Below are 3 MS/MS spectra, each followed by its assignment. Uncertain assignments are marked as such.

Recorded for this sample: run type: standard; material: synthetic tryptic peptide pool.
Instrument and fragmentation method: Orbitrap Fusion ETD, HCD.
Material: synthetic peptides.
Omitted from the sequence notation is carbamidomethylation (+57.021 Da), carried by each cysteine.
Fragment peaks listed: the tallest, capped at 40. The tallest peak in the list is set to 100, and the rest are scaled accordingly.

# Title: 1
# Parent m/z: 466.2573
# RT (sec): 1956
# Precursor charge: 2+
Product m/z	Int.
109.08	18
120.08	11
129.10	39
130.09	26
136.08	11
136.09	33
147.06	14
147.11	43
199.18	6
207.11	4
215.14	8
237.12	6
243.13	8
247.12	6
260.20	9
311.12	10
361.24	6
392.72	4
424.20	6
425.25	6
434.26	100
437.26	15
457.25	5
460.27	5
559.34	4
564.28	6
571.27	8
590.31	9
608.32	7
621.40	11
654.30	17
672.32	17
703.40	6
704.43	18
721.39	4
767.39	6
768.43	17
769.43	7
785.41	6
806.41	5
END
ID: (+26.02)-HM(+15.99)LFTIK
Reliability: leaning, 75%
Alternatives: other (doubtful, 25%)
Matched peaks:
434.26	precursor-CH4SO^2
147.11	y1
129.10	y1-H2O
136.09	a1
130.09	y1-NH3
704.43	y6-CH4SO
654.30	b5-H2O
768.43	y6
672.32	b5
120.08	immonium F
621.40	y5
311.12	b2
260.20	y2
215.14	int TI
571.27	b4
608.32	b5-CH4SO
247.12	b2-CH4SO
424.20	b3
767.39	b6-H2O
785.41	b6
361.24	y3
457.25	precursor-H2O^2

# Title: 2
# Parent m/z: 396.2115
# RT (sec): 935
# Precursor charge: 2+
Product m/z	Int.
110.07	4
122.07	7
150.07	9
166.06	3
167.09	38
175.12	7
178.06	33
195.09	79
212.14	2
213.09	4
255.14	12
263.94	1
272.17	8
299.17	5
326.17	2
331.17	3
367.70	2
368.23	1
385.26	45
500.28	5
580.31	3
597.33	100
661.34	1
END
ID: GHPDIPR
Reliability: tentative, 50%
Alternatives: GHPDLPR (tentative, 50%)
Matched peaks (top candidate):
597.33	y5
195.09	b2
385.26	y3
167.09	a2
255.14	y2-NH3
272.17	y2
175.12	y1
500.28	y4
299.17	y5^2
213.09	int PD
110.07	immonium H
580.31	y5-NH3
326.17	int PDI
367.70	y6^2

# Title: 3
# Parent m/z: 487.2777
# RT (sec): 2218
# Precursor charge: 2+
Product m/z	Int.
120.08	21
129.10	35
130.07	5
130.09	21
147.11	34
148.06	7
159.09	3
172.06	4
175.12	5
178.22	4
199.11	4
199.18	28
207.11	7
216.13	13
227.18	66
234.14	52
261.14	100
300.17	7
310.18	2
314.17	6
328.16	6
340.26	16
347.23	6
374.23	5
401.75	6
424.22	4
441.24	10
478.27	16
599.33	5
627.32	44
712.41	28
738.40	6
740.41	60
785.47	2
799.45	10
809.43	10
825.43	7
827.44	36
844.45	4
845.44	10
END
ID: (+42.01)-ERLWLSK
Reliability: leaning, 70%
Alternatives: other (doubtful, 30%)
Matched peaks:
740.41	b5
234.14	y2
627.32	b4
827.44	b6
129.10	y1-H2O
147.11	y1
712.41	a5
130.09	y1-NH3
478.27	precursor-H2O^2
216.13	y2-H2O
441.24	b3
799.45	a6
809.43	b6-H2O
300.17	a2
328.16	b2
401.75	y6^2
347.23	y3
314.17	b4^2
599.33	a4
424.22	b3-NH3
172.06	b1
159.09	immonium W
785.47	y6-NH3